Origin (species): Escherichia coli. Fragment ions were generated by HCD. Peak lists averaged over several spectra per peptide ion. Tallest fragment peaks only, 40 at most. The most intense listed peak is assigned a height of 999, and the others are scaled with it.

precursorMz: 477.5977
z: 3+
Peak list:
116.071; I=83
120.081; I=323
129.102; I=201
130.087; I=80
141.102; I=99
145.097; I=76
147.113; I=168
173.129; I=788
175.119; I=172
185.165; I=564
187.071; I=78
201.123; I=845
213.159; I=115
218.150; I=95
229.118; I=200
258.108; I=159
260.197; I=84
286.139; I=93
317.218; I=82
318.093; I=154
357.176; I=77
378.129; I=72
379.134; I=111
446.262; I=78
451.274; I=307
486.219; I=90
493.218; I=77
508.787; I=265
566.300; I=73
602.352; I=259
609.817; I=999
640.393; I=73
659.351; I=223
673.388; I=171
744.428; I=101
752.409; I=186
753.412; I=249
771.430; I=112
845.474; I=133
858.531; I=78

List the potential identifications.
LVSDDIMNLVRR (99%)

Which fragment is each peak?
609.817 [y10++], 185.165 [a2], 451.274 [y7++], 508.787 [y8++], 659.351 [y11++], 175.119 [y1], 318.093 [int. SDD], 213.159 [b2], 771.430 [y6-NH3], 566.300 [y9++], 640.393 [y5-NH3]